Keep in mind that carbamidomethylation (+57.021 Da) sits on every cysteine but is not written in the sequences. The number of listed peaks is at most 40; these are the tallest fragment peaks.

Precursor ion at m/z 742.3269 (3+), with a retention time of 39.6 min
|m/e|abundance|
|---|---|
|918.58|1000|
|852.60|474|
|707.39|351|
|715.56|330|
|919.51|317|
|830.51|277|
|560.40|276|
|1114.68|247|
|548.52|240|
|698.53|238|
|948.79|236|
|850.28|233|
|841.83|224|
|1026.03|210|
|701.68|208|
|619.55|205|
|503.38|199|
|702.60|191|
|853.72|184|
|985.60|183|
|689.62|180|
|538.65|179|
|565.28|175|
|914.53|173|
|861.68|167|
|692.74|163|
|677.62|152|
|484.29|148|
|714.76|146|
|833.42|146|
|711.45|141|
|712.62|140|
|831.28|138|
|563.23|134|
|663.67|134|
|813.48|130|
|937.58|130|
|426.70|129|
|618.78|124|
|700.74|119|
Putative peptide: [+27.9949]-QREQQDTAESSDDFGSQLR [85%]
Mods: formylation on the N-terminus
Molecular formula: C88H137N29O39
Explained intensity: 22%
Backbone bonds with an ion: 8 of 18
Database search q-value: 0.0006
Precursor neutral mass: 2223.959 Da
Marked peaks:
503.38  y_4
560.40  y_5
698.53  b_5
813.48  b_6
833.42  b_14²⁺
914.53  b_7
937.58  y_8
985.60  b_8
1026.03  b_18²⁺ or y_18-H2O²⁺
1114.68  b_9

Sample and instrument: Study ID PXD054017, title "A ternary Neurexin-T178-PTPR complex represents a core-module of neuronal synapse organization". The study covers Mus musculus and Rattus norvegicus. The sample: material: brain membrane fraction; treatment: affinity purification with anti-RTN4R; method: Orbitrap Elite, CID top10. The proteins had been digested by trypsin. Low-resolution MS/MS; allow 0.5 m/z on fragment masses.